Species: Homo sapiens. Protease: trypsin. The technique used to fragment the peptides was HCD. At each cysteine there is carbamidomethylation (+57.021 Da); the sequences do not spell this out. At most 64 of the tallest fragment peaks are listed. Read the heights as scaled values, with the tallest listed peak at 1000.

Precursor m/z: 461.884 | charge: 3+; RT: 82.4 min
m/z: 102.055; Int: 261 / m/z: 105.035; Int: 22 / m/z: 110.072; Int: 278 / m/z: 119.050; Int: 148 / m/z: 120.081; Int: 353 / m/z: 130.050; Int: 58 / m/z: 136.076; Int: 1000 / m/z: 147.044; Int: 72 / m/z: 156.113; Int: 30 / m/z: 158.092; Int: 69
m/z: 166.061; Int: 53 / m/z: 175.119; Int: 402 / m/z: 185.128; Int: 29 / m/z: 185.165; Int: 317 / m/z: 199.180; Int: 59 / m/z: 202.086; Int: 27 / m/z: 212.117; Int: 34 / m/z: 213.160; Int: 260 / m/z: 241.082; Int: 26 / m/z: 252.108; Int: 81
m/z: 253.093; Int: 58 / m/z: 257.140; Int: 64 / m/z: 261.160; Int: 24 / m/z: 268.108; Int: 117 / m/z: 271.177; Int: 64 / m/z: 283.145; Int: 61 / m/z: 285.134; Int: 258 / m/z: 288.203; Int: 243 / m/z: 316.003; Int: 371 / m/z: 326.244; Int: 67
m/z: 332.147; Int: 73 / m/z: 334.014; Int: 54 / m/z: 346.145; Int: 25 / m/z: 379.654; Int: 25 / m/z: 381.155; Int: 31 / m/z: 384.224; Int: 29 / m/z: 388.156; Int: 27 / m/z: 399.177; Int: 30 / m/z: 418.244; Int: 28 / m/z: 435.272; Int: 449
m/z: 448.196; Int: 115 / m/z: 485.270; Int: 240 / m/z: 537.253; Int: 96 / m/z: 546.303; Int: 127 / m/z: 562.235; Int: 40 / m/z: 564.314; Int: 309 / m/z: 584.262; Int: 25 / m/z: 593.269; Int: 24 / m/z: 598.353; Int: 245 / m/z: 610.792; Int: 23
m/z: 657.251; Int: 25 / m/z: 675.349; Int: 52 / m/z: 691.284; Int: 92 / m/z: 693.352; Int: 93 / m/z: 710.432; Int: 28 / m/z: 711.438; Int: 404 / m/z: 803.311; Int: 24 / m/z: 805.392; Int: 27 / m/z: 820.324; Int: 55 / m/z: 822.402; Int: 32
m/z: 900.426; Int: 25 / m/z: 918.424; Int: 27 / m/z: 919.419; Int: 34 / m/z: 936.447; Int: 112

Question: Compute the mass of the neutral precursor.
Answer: 1382.630 Da, obtained as 3 × (m/z − 1.00728).

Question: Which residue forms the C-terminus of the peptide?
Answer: Arginine, R.

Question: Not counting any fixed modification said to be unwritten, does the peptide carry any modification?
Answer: Yes. To report: deamidation on Q5.

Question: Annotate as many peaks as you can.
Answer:
- 175.119: y1 +R
- 288.203: y2 +L
- 435.272: y3 +F
- 564.314: y4 +E
- 693.352: y5 +E
- 822.402: y6 +Q(deam)
- 936.447: y7 +N
- 537.253: y8++ +H
- 610.792: y9++ +F
- 448.196: b3 +YFH
- 562.235: b4 +N
- 691.284: b5 +Q(deam)
- 346.145: b5++
- 820.324: b6 +E
- 158.092: y1-NH3
- 271.177: y2-NH3
- 418.244: y3-NH3
- 546.303: y4-H2O
- 675.349: y5-H2O
- 918.424: y7-H2O
- 919.419: y7-NH3
- 803.311: b6-NH3
- 283.145: a2
- 252.108: internal HN
- 257.140: internal FH-CO
- 261.160: internal FL
- 285.134: internal FH
- 399.177: internal FHN
- 102.055: imm. E
- 110.072: imm. H
- 120.081: imm. F
- 136.076: imm. Y

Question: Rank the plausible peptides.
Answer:
* YFHNQ(deam)EEFLR (95%)

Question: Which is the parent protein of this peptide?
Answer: HLA class II histocompatibility antigen, DR beta 3 chain (HLA-DRB3, P79483), residues 59 to 68.